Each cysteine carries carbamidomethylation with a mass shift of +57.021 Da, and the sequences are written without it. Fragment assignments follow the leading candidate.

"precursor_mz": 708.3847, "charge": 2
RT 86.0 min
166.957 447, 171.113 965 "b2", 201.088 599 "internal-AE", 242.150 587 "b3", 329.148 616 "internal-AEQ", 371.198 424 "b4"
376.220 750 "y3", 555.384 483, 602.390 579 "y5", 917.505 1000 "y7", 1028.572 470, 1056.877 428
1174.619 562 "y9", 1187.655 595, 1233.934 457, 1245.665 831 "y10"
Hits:
#1 AVAEQWELLTQK | probable
PTMs: none; Monoisotopic mass: 1414.7456 Da; Intensity explained: 71%; Backbone bonds with an ion: 6 of 11; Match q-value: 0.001; Precursor neutral mass: 1414.755 Da

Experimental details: Organisms in this study: Ramazzottius varieornatus and Hypsibius exemplaris. Sample conditions: material: storage cells; treatment: starved 48 h. Proteolysis: trypsin. The fragmentation method was HCD, and the measurements were made on Orbitrap Exploris 480.